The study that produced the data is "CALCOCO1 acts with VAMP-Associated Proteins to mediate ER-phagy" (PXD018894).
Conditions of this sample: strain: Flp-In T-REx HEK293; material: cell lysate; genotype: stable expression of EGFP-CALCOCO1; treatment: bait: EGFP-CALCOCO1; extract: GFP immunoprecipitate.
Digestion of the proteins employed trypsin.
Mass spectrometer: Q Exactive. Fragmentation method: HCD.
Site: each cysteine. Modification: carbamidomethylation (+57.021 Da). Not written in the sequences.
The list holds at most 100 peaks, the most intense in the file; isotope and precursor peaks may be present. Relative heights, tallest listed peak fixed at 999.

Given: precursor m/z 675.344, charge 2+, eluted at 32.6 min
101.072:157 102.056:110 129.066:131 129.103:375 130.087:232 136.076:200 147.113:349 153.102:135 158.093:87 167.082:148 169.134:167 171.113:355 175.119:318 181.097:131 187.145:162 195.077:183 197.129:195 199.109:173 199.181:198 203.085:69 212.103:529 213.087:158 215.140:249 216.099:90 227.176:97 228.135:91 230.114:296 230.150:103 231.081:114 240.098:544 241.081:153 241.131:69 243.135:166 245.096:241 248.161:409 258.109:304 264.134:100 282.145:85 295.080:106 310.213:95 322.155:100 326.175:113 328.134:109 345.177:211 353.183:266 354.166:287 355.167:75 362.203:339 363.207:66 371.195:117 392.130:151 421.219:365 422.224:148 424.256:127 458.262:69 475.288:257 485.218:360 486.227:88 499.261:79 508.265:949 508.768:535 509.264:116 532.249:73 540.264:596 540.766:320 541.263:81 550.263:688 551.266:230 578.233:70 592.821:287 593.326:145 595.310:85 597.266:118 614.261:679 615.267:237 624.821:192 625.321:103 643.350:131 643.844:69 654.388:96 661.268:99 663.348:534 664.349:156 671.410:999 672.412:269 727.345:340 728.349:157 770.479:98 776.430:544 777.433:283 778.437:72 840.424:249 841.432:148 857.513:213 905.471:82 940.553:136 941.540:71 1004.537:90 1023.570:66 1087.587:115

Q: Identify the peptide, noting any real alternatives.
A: TPM(+15.99)M(+15.99)SVPVLNTK (confident)

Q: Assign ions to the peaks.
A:
| m/z | ion |
|---|---|
| 129.103 | y1-H2O |
| 130.087 | y1-NH3 |
| 147.113 | y1 |
| 171.113 | a2 |
| 181.097 | b2-H2O |
| 199.109 | b2 |
| 230.150 | y2-H2O |
| 248.161 | y2 |
| 282.145 | b3-CH4SO |
| 310.213 | internal-PVL |
| 328.134 | b3-H2O |
| 345.177 | y3-NH3 |
| 362.203 | y3 |
| 363.207 | y3 M+1 |
| 392.130 | internal-PM(+15.99)M(+15.99) |
| 424.256 | internal-PVLN |
| 458.262 | y4-NH3 |
| 475.288 | y4 |
| 578.233 | internal-PM(+15.99)M(+15.99)SV |
| 592.821 | y11-CH4SO++ |
| 593.326 | y11-CH4SO++ M+1 |
| 624.821 | y11++ |
| 625.321 | y11++ M+1 |
| 643.350 | parent-CH4SO++ |
| 654.388 | y6-NH3 |
| 661.268 | b6-H2O |
| 671.410 | y6 |
| 672.412 | y6 M+1 |
| 770.479 | y7 |
| 857.513 | y8 |
| 940.553 | y9-CH4SO |
| 1004.537 | y9 |
| 1087.587 | y10-CH4SO |